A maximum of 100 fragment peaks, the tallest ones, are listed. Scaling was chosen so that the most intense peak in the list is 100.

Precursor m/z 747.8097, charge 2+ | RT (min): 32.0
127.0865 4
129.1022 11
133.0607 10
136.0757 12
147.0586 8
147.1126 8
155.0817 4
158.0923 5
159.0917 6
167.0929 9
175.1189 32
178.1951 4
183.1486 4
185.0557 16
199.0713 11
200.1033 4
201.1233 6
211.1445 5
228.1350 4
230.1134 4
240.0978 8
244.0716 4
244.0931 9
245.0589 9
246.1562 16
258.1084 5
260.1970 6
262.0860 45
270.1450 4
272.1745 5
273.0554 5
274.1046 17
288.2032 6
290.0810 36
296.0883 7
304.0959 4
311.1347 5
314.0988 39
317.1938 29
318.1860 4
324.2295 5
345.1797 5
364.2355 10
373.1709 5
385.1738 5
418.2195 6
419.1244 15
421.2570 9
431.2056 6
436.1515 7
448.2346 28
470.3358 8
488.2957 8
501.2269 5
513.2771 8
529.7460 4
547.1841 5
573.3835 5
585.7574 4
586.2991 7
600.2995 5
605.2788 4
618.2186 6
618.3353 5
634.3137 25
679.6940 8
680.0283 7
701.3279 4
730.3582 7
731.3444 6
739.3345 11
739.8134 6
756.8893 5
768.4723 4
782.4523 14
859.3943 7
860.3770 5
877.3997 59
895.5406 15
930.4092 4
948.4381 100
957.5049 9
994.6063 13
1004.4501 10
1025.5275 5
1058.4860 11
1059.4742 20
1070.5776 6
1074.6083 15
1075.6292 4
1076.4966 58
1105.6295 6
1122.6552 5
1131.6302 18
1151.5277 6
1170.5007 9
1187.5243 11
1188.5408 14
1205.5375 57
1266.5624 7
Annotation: none made
Proposed peptide: unassigned

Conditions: Origin (species): Homo sapiens. Conditions of this sample: strain: HEK-293T; material: cells; genotype: Flag empty vector; treatment: anti-Flag immunoprecipitation; time: 48 h after transfection; extract: Flag M2-agarose pull-down, SDS-PAGE. Protein digestion was performed with trypsin. Precursors were fragmented using HCD; instrument: Orbitrap Fusion Lumos.